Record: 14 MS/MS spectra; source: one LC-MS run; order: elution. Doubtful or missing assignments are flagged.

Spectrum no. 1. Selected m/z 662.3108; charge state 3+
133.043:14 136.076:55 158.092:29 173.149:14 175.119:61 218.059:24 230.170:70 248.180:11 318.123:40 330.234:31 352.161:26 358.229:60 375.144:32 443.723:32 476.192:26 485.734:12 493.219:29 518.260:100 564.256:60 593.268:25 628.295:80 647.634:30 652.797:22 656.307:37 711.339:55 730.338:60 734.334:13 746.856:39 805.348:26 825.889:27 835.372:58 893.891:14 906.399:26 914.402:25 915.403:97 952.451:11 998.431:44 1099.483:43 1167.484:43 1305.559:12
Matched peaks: 175.119 y1 +R, 493.219 y4 +TGC[Carbamidomethyl], 564.256 y5 +A, 835.372 y8 +GDV, 998.431 y9 +Y, 1099.483 y10 +T, 628.295 y11(2+) +R, 734.334 y13(2+) +PD, 358.229 b1 +[TMT6plex]-Q, 518.260 b2 +C[Carbamidomethyl], 730.338 b4 +PD, 443.723 b5(2+) +R, 711.339 b10(2+), 746.856 b11(2+) +A, 825.889 b13(2+) +TG, 158.092 y1-17, 318.123 y2-17, 375.144 y3-17, 476.192 y4-17, 805.348 y14-18(2+), 485.734 b6-17(2+), 652.797 b9-18(2+), 330.234 a1, 656.307 precursor-18(3+), 218.059 int. GC[Carbamidomethyl], 133.043 Imm-C(cam), 136.076 Imm-Y, 230.170 tag ion
ID: [TMT6plex]-QC[Carbamidomethyl]PDRTYGDVATGC[Carbamidomethyl]R (confident)
Calculated mass: 1983.9094 Da
Share of listed intensity explained: 78%

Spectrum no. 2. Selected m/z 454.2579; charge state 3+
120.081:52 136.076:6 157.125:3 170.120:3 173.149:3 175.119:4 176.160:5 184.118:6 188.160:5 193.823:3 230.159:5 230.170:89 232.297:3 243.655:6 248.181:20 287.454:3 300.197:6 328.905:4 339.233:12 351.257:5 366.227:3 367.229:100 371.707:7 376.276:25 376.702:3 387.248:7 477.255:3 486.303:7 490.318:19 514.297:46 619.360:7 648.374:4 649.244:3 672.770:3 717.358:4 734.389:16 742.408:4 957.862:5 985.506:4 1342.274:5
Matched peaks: 376.276 y1 +K[TMT6plex], 490.318 y2 +N, 619.360 y3 +E, 734.389 y4 +D, 367.229 b1 +[TMT6plex]-H, 184.118 b1(2+), 514.297 b2 +F, 742.408 b4 +ID, 371.707 b4(2+), 717.358 y4-17, 339.233 a1, 486.303 a2, 120.081 Imm-F, 230.170 tag ion
ID: [TMT6plex]-HFIDENK[TMT6plex] (confident)
Calculated mass: 1359.7552 Da
Share of listed intensity explained: 76%

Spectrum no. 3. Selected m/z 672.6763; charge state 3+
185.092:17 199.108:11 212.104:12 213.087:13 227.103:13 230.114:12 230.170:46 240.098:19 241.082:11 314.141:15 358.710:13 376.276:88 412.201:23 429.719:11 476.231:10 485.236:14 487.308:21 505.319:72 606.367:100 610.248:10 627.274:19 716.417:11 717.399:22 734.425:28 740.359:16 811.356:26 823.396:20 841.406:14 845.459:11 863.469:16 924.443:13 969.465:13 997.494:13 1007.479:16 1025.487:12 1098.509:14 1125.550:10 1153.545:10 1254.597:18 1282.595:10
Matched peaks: 376.276 y1 +K[TMT6plex], 505.319 y2 +E, 606.367 y3 +T, 734.425 y4 +Q, 863.469 y5 +E, 185.092 b2 +[Acetyl]-AA, 811.356 b7, 924.443 b8 +L, 1025.487 b9 +T, 1153.545 b10 +Q, 1282.595 b11 +E, 487.308 y2-18, 716.417 y4-18, 717.399 y4-17, 358.710 y4-18(2+), 845.459 y5-18, 1007.479 b9-18, 997.494 a9, 1125.550 a10, 1254.597 a11, 199.108 int. PE-28, 212.104 int. TQ-18, 227.103 int. PE, 230.114 int. TQ, 627.274 int. PEERD, 740.359 int. PEERDL, 230.170 tag ion
ID: [Acetyl]-AAPEERDLTQEQTEK[TMT6plex] (confident)
Calculated mass: 2015.0010 Da
Share of listed intensity explained: 78%

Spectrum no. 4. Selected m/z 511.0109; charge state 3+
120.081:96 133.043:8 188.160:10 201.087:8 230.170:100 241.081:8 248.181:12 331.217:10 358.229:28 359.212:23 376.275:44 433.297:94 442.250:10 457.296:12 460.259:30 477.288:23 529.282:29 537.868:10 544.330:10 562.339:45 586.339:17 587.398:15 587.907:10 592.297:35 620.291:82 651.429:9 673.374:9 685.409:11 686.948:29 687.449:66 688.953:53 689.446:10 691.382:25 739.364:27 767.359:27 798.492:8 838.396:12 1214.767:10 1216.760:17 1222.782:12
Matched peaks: 376.275 y1 +K[TMT6plex], 537.868 y5(2+), 587.398 y6(2+) +V, 358.229 b1 +[TMT6plex]-Q, 457.296 b2 +V, 586.339 b3 +E, 685.409 b4 +V, 798.492 b5 +L, 230.170 tag ion
ID: [TMT6plex]-QVEVLK[TMT6plex]K[TMT6plex] (fairly confident)
Calculated mass: 1530.0113 Da
Share of listed intensity explained: 22%
Apparently also in the isolation window: [TMT6plex]-ETC[Carbamidomethyl]FAEEGK[TMT6plex] [z=3] - 433.297 y2, 460.259 b2, 562.339 y3, 620.291 b3, 691.382 y4, 767.359 b4, 838.396 b5

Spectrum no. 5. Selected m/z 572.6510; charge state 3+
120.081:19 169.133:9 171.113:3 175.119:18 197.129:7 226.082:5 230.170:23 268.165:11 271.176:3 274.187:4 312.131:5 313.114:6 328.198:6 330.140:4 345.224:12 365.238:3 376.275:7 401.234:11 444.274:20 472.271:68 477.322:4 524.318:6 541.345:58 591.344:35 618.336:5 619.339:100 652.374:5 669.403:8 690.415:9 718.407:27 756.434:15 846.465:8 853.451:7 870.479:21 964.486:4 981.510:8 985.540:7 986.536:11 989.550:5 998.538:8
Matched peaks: 175.119 y1 +R, 274.187 y2 +V, 345.224 y3 +A, 541.345 y5 +PV, 271.176 y5(2+), 669.403 y6 +Q, 756.434 y7 +S, 870.479 y8 +N, 998.538 y9 +Q, 401.234 b3 +[TMT6plex]-GGG, 472.271 b4 +A, 619.339 b5 +F, 718.407 b6 +V, 846.465 b7 +Q, 328.198 y3-17, 524.318 y5-17, 652.374 y6-17, 853.451 y8-17, 981.510 y9-17, 444.274 a4, 591.344 a5, 690.415 a6, 169.133 int. PV-28, 171.113 int. VA, 197.129 int. PV, 268.165 int. PVA, 312.131 int. QNS-18, 330.140 int. QNS, 120.081 Imm-F, 230.170 tag ion
ID: [TMT6plex]-GGGAFVQNSQPVAVR (confident)
Calculated mass: 1714.9318 Da
Share of listed intensity explained: 90%

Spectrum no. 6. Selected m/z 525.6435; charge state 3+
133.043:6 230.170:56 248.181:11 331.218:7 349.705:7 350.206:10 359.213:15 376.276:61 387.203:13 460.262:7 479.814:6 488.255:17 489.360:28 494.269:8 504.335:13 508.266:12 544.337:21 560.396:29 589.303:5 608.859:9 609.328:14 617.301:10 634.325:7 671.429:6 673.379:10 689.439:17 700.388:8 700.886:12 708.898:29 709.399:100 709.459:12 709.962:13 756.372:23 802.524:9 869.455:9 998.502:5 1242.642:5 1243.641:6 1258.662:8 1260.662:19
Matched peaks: 376.276 y1 +K[TMT6plex], 489.360 y2 +L, 560.396 y3 +A, 689.439 y4 +E, 802.524 y5 +L, 479.814 y6(2+) +R, 544.337 y7(2+) +E, 608.859 y8(2+) +E, 359.213 b1 +[TMT6plex]-E, 488.255 b2 +E, 617.301 b3 +E, 387.203 b4(2+) +R, 508.266 b6(2+) +LE, 671.429 y4-18, 756.372 b4-17, 869.455 b5-17, 998.502 b6-17, 331.218 a1, 460.262 a2, 589.303 a3, 230.170 tag ion
ID: [TMT6plex]-EEERLEALK[TMT6plex] (confident)
Calculated mass: 1573.9081 Da
Share of listed intensity explained: 55%

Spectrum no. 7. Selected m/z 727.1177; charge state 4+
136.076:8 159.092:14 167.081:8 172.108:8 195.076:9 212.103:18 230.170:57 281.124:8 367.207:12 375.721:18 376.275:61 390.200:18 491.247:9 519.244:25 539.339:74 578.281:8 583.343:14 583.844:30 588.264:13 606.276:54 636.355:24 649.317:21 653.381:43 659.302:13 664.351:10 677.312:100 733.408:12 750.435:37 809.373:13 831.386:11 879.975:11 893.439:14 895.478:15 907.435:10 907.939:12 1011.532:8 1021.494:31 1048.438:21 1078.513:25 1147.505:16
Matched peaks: 376.275 y1 +K[TMT6plex], 539.339 y2 +Y, 653.381 y3 +N, 750.435 y4 +P, 375.721 y4(2+), 879.975 y12(2+), 390.200 b1 +[TMT6plex]-C[Carbamidomethyl], 519.244 b2 +E, 606.276 b3 +S, 677.312 b4 +A, 831.386 b6 +PG, 1048.438 b8 +C[Carbamidomethyl]G, 1147.505 b9 +V, 809.373 b12(2+) +WQR, 907.435 b14(2+) +PV, 1021.494 b16(2+) +ID, 1078.513 b17(2+) +N, 636.355 y3-17, 733.408 y4-17, 367.207 y4-17(2+), 588.264 b3-18, 659.302 b4-18, 491.247 a2, 578.281 a3, 649.317 a4, 212.103 int. NP, 136.076 Imm-Y, 159.092 Imm-W, 230.170 tag ion, 907.939 b14(2+) isotope
ID: [TMT6plex]-C[Carbamidomethyl]ESAPGC[Carbamidomethyl]GVWQRPVIDNPNYK[TMT6plex] (confident)
Calculated mass: 2904.4417 Da
Share of listed intensity explained: 86%

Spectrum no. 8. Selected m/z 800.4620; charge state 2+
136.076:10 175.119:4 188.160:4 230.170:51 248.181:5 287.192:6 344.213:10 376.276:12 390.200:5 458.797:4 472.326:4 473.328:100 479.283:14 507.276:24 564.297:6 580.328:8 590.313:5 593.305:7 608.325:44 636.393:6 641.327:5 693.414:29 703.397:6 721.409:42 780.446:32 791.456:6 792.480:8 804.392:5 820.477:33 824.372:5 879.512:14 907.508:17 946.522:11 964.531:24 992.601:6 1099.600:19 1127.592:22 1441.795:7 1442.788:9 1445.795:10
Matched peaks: 376.276 y1 +K[TMT6plex], 473.328 y2 +P, 636.393 y3 +Y, 693.414 y4 +G, 780.446 y5 +S, 879.512 y6 +V, 992.601 y7 +L, 287.192 b1 +[TMT6plex]-G, 344.213 b2 +G, 507.276 b3 +Y, 608.325 b4 +T, 721.409 b5 +L, 820.477 b6 +V, 907.508 b7 +S, 964.531 b8 +G, 1127.592 b9 +Y, 590.313 b4-18, 703.397 b5-18, 946.522 b8-18, 479.283 a3, 580.328 a4, 792.480 a6, 1099.600 a9, 791.456 precursor-18(2+), 136.076 Imm-Y, 230.170 tag ion
ID: [TMT6plex]-GGYTLVSGYPK[TMT6plex] (confident)
Calculated mass: 1598.9074 Da
Share of listed intensity explained: 87%

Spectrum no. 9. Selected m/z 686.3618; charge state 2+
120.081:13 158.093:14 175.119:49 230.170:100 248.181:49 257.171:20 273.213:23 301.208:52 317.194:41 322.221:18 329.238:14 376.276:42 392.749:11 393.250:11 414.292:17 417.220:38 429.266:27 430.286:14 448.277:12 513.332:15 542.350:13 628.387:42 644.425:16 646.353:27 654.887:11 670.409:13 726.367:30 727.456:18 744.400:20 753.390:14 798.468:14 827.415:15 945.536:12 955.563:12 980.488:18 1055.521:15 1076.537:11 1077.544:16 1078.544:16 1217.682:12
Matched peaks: 175.119 y1 +R, 317.194 y3 +AA, 646.353 y6 +TLD, 301.208 b1 +[TMT6plex]-A, 448.277 b2 +F, 726.367 b4 +YD, 827.415 b5 +T, 1055.521 b7 +LD, 158.093 y1-17, 273.213 a1, 120.081 Imm-F, 230.170 tag ion
ID: [TMT6plex]-AFYDTLDAAR (confident)
Calculated mass: 1370.7033 Da
Share of listed intensity explained: 42%

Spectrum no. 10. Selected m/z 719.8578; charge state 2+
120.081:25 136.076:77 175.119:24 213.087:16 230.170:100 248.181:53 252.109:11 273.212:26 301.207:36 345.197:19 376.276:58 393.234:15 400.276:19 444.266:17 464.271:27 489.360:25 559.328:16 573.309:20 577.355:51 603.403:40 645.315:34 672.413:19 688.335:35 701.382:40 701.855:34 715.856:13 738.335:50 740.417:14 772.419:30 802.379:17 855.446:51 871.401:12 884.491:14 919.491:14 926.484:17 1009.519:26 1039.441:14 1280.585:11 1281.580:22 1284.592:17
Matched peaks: 175.119 y1 +R, 738.335 y6, 1039.441 y8 +WD, 301.207 b1 +[TMT6plex]-A, 400.276 b2 +V, 701.382 b4 +WD, 772.419 b5 +A, 919.491 b6 +F, 273.212 a1, 120.081 Imm-F, 230.170 tag ion
ID: [TMT6plex]-AVWDAFC[Carbamidomethyl]ANR (confident)
Calculated mass: 1437.7026 Da
Share of listed intensity explained: 33%

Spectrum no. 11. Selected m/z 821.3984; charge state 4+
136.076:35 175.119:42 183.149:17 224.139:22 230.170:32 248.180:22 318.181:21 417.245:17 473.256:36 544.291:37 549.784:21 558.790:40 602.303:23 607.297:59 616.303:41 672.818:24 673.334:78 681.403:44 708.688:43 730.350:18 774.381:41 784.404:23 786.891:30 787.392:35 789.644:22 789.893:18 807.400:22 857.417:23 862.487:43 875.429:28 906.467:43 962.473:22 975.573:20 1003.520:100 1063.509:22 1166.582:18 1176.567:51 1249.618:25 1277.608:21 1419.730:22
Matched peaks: 175.119 y1 +R, 417.245 y3 +LE, 807.400 y6 +FNE, 906.467 y7 +V, 1003.520 y8 +P, 1166.582 y9 +Y, 473.256 b2 +[TMT6plex]-NE, 544.291 b3 +A, 673.334 b4 +E, 774.381 b5 +T, 875.429 b6 +T, 1249.618 y10-64, 1419.730 y12-64, 857.417 b6-18, 136.076 Imm-Y, 230.170 tag ion
ID: [TMT6plex]-NEAETTSM[Oxidation]VSMPLYAVM[Oxidation]YPVFNELER (tentative); else [TMT6plex]-NEAETTSMVSM[Oxidation]PLYAVM[Oxidation]YPVFNELER (doubtful); else [TMT6plex]-NEAETTSM[Oxidation]VSM[Oxidation]PLYAVMYPVFNELER (doubtful)

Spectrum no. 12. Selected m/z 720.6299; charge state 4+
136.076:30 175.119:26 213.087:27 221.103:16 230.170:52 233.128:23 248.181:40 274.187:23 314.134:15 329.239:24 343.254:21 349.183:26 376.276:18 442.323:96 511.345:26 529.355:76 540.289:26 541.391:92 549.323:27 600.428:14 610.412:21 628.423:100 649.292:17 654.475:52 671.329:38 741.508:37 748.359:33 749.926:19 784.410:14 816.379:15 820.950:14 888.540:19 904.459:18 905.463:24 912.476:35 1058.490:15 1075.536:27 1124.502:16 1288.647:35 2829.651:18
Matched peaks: 175.119 y1 +R, 349.183 y3 +SS, 649.292 y6 +GQD, 748.359 y7 +V, 1058.490 y9 +FY, 329.239 b1 +[TMT6plex]-V, 442.323 b2 +L, 541.391 b3 +V, 654.475 b4 +L, 741.508 b5 +S, 314.134 int. PDT, 136.076 Imm-Y, 230.170 tag ion
ID: [TMT6plex]-VLVLSPDTLQLEHM[Oxidation]FYVGQDSSR (fairly confident)
Calculated mass: 2878.4738 Da
Share of listed intensity explained: 41%
Apparently also in the isolation window: [TMT6plex]-LVSVPYVGGNM[Oxidation]EVNVYGAIMHEVR [z=4] - 274.187 y2, 529.355 b3, 540.289 y4, 628.423 b4, 671.329 y5, 784.410 y6, 888.540 b6, 912.476 y8, 1075.536 y9, 1288.647 y11

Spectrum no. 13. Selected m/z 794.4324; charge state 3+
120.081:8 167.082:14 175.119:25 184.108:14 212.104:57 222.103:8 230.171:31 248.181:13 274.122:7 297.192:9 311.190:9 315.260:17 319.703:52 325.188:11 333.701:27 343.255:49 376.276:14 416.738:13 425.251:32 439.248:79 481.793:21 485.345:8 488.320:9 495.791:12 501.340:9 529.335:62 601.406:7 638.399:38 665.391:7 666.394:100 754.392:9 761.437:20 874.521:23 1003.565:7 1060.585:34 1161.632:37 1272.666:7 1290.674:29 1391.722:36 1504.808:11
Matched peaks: 175.119 y1 +R, 488.320 y4 +SLL, 601.406 y5 +L, 761.437 y6 +C[Carbamidomethyl], 874.521 y7 +I, 1003.565 y8 +E, 1060.585 y9 +G, 1161.632 y10 +T, 1290.674 y11 +E, 1391.722 y12 +T, 1504.808 y13 +I, 343.255 b1 +[TMT6plex]-I, 529.335 b2 +W, 666.394 b3 +H, 333.701 b3(2+), 439.248 b5(2+) +PN, 495.791 b6(2+) +I, 754.392 b11(2+), 1272.666 y11-18, 315.260 a1, 501.340 a2, 638.399 a3, 184.108 int. PN-28, 212.104 int. PN, 274.122 int. IC[Carbamidomethyl], 325.188 int. PNI, 230.171 tag ion
ID: [TMT6plex]-IWHPNITETGEIC[Carbamidomethyl]LSLLR (confident)
Calculated mass: 2380.2776 Da
Share of listed intensity explained: 79%

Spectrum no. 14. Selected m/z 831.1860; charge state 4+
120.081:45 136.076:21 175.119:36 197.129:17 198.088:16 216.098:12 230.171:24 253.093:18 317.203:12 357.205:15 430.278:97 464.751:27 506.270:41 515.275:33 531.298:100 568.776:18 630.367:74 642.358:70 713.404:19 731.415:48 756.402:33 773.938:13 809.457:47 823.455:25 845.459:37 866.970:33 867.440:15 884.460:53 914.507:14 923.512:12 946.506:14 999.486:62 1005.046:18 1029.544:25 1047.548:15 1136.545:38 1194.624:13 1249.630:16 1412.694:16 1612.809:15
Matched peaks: 175.119 y1 +R, 430.278 y4 +AAL, 642.358 y6 +PD, 756.402 y7 +N, 884.460 y8 +Q, 999.486 y9 +D, 1136.545 y10 +H, 568.776 y10(2+), 1249.630 y11 +L, 1412.694 y12 +Y, 1612.809 y14 +SI, 317.203 b1 +[TMT6plex]-S, 531.298 b3 +VD, 630.367 b4 +V, 731.415 b5 +T, 845.459 b6 +N, 946.506 b7 +T, 1047.548 b8 +T, 1194.624 b9 +F, 867.440 y8-17, 713.404 b5-18, 1029.544 b8-18, 198.088 int. TN-18, 216.098 int. TN, 253.093 int. HD, 120.081 Imm-F, 136.076 Imm-Y, 230.171 tag ion
ID: [TMT6plex]-SVDVTNTTFLLM[Oxidation]AASIYLHDQNPDAALR (fairly confident)
Calculated mass: 3320.6914 Da
Share of listed intensity explained: 76%

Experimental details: The sample under study is from Homo sapiens. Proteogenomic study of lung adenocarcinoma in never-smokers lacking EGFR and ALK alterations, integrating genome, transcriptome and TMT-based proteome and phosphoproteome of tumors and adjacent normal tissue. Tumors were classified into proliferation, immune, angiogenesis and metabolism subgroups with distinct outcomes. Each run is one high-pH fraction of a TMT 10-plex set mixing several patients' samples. Proteins were proteolysed with trypsin. Fragmentation: HCD; instrument: Q Exactive.